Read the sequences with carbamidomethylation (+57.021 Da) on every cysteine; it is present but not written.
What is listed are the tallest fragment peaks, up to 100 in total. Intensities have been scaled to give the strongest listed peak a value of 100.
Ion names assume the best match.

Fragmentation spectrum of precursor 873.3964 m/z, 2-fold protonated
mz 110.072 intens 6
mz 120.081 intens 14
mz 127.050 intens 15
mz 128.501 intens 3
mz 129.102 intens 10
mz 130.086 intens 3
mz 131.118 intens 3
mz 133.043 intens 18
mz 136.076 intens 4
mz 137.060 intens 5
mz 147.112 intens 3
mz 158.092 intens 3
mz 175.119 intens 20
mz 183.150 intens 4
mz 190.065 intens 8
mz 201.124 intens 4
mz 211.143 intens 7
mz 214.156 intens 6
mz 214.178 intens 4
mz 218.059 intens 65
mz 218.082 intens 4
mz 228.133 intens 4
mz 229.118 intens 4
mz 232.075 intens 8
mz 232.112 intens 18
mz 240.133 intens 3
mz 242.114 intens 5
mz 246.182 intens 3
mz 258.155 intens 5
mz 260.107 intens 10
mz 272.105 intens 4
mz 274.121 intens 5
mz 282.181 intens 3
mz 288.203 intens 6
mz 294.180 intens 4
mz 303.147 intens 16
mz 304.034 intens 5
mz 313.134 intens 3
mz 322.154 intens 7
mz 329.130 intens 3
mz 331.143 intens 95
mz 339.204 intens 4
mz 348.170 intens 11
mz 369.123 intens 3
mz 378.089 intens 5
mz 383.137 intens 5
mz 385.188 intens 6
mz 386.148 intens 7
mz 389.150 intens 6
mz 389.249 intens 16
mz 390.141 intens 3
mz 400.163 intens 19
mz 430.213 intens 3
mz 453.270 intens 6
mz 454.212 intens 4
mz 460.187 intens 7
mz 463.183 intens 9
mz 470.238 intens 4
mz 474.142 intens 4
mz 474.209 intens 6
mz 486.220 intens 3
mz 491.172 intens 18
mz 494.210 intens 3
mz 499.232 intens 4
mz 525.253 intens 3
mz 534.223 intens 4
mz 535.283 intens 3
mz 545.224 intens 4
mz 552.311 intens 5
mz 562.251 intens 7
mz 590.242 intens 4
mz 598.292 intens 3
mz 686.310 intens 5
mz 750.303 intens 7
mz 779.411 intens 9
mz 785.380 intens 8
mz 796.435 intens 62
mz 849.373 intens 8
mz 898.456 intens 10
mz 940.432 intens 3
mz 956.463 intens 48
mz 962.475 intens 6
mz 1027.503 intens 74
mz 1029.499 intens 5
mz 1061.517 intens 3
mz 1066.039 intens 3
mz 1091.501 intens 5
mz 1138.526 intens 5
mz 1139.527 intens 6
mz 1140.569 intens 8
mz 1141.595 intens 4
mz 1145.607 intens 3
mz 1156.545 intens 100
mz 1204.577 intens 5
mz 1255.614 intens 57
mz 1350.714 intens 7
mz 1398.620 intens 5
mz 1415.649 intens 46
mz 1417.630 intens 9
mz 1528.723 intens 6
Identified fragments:
- y1, 175.119
- y2, 288.203
- y3, 389.249
- y4, 552.311
- y6, 796.435
- y7, 956.463
- y8, 1027.503
- y9, 1156.545
- y10, 1255.614
- y11, 1415.649
- y12, 1528.723
- b2, 218.059
- b3, 331.143
- b4, 491.172
- b5, 590.242
- y1-NH3, 158.092
- y4-NH3, 535.283
- y6-NH3, 779.411
- y9-H2O, 1138.526
- y9-NH3, 1139.527
- y11-NH3, 1398.620
- b3-H2O, 313.134
- a1, 133.043
- a2, 190.065
- a3, 303.147
- a5, 562.251
- VE-CO internal, 201.124
- VE internal, 229.118
- AC internal, 232.075
- CV-CO internal, 232.112
- CV internal, 260.107
- LC internal, 274.121
- ACP internal, 329.130
- CVE internal, 389.150
- GLCV internal, 430.213
- CVEA internal, 460.187
- immonium F, 120.081
- immonium Y, 136.076
Top candidate: CGLCVEACPFYTLR
Chance of being right: 99%
PTMs: only the fixed ones | Elemental formula: C75H116N20O22S3 | Mass error: +2.7 ppm | Explained intensity: 70% | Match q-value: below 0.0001 | Protein match: Ferredoxin-type protein NapG (napG, A0AAI8MNJ5) | Neutral mass: 1744.778 Da

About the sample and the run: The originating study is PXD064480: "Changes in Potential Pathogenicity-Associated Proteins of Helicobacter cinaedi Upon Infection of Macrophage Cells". Taxon: Helicobacter cinaedi CCUG 18818 = ATCC BAA-847. The sample: strain: ATCC BAA-847. Protease for the digest: trypsin. Instrument: Q Exactive HF.